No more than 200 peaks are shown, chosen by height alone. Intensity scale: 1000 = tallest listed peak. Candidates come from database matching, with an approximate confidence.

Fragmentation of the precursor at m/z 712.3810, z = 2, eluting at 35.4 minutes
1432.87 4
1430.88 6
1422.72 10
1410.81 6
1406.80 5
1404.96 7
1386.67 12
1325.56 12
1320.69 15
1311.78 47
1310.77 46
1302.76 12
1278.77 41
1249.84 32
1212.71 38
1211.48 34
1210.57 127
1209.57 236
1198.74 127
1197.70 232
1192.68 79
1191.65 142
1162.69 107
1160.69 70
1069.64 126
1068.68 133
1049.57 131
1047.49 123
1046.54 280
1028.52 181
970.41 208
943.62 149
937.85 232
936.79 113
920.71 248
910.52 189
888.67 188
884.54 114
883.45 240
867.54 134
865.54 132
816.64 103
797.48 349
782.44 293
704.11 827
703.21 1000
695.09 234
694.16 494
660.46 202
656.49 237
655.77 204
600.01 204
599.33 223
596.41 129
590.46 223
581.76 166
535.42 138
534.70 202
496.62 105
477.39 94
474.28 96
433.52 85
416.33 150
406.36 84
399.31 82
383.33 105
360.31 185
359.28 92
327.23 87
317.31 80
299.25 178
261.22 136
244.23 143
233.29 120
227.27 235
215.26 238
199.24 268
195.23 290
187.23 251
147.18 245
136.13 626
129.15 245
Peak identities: [(703.21, "precursor-H2O^2"), (797.48, "y6"), (199.24, "a2"), (227.27, "b2"), (1197.70, "y10"), (660.46, "y5"), (910.52, "y7"), (416.33, "y3"), (1068.68, "y9"), (1198.74, "y10 iso1"), (399.31, "y3-NH3 or y6^2"), (1311.78, "y11 iso1"), (1310.77, "y11"), (1249.84, "b11")]
Interpretation: ILEGTLHEDLQR
Assignment confidence: 99%
Formula: C61H102N18O21 | Calculated mass: 1422.7467 Da | Error: +0.5 ppm | Matched intensity: 22% | Bond coverage: 8 of 11 | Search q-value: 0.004 | Order not shown by the fragments: G4-T5, E8-D9, L10-Q11

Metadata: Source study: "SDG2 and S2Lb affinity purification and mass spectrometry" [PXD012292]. Taxonomy: Arabidopsis thaliana. Anti-GFP or anti-MYC trap immunoprecipitation from 10-day-old seedlings in modified RIPA buffer; single SDS-PAGE gel slice, in-gel trypsin/LysC digestion; nanoLC C18 100-min gradient on Orbitrap Fusion, HCD MS/MS in ion trap. Recorded for this sample: material: seedlings; time: 10 days old. Protein digestion was performed with trypsin. Acquisition instrument: Orbitrap Fusion. Fragment tolerance: 0.5 m/z.